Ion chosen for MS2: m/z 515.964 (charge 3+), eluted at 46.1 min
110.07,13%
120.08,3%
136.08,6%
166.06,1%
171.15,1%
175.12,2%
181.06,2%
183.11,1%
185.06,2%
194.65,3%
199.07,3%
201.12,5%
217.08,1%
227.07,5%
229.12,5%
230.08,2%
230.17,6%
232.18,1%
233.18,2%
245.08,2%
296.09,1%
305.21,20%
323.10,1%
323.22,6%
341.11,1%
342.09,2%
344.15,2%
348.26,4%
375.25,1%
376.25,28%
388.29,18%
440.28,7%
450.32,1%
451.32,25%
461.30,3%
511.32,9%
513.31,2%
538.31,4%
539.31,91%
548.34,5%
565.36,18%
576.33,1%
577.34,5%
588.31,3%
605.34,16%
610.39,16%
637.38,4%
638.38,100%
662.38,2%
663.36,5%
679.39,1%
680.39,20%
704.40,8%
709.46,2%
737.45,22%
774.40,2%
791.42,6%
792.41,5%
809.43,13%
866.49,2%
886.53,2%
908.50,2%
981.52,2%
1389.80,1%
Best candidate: [TMTpro]-AYVVEDNK[TMTpro] (very strong, 99%)
Mods: a TMTpro tag on the N-terminus and a TMTpro tag on K8; Formula: C57[13C]14H114N12[15N]4O21; Explained intensity: 76%; Bonds covered: 7 of 7; From protein: Trafficking protein particle complex subunit 8 (Trappc8, F1M9W9); Taxon: Rattus norvegicus; Measured neutral mass: 1544.870 Da
Ion assignments:
110.07,13% <n/a>
120.08,3% <n/a>
136.08,6% <imm(Y)>
166.06,1% <n/a>
171.15,1% <n/a>
175.12,2% <n/a>
181.06,2% <n/a>
183.11,1% <n/a>
185.06,2% <n/a>
194.65,3% <n/a>
199.07,3% <n/a>
201.12,5% <internal VE-CO>
217.08,1% <internal ED-CO>
227.07,5% <internal ED-H2O>
229.12,5% <internal VE>
230.08,2% <internal DN>
230.17,6% <n/a>
232.18,1% <n/a>
233.18,2% <n/a>
245.08,2% <internal ED>
296.09,1% <n/a>
305.21,20% <tag ion>
323.10,1% <n/a>
323.22,6% <n/a>
341.11,1% <n/a>
342.09,2% <n/a>
344.15,2% <internal VED>
348.26,4% <a(1)>
375.25,1% <n/a>
376.25,28% <b(1)>
388.29,18% <n/a>
440.28,7% <n/a>
450.32,1% <n/a>
451.32,25% <y(1)>
461.30,3% <n/a>
511.32,9% <a(2)>
513.31,2% <n/a>
538.31,4% <n/a>
539.31,91% <b(2)>
548.34,5% <y(2)-NH3>
565.36,18% <y(2)>
576.33,1% <n/a>
577.34,5% <n/a>
588.31,3% <n/a>
605.34,16% <n/a>
610.39,16% <a(3)>
637.38,4% <n/a>
638.38,100% <b(3)>
662.38,2% <y(3)-H2O>
663.36,5% <y(3)-NH3>
679.39,1% <n/a>
680.39,20% <y(3)>
704.40,8% <n/a>
709.46,2% <a(4)>
737.45,22% <b(4)>
774.40,2% <n/a>
791.42,6% <y(4)-H2O>
792.41,5% <y(4)-NH3>
809.43,13% <y(4)>
866.49,2% <b(5)>
886.53,2% <n/a>
908.50,2% <y(5)>
981.52,2% <b(6)>
1389.80,1% <n/a>

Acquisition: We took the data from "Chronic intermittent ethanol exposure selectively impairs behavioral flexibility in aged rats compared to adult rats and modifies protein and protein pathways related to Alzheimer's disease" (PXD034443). Source organism: Rattus norvegicus. Proteins were proteolysed with trypsin. The data come from Q Exactive HF.